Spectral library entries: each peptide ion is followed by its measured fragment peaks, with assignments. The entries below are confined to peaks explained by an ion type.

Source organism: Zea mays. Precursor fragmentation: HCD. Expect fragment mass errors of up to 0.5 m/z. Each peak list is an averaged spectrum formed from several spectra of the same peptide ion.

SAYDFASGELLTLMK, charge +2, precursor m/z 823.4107
136.0 (999) (imm. Y) | 147.1 (188) (y1+) | 159.1 (306) (b2+) | 261.2 (101) (y2-NH3+) | 278.2 (191) (y2+) | 391.3 (146) (y3+) | 419.2 (85) (b4-H2O+) | 437.2 (159) (b4+)
474.3 (74) (y4-H2O+) | 492.3 (317) (y4+) | 496.4 (75) (y9++) | 584.4 (97) (b5+) | 605.4 (166) (y5+) | 718.5 (139) (y6+) | 719.5 (79) (y6+ iso1) | 847.5 (77) (y7+)
904.6 (273) (y8+) | 991.6 (529) (y9+) | 992.6 (178) (y9+ iso1) | 1044.5 (79) (y10-H2O+) | 1062.7 (363) (y10+) | 1063.7 (213) (y10+ iso1) | 1209.7 (222) (y11+) | 1210.8 (100) (y11+ iso1)
1324.8 (224) (y12+) | 1325.7 (97) (y12+ iso1)
Estimated confidence: high, 99%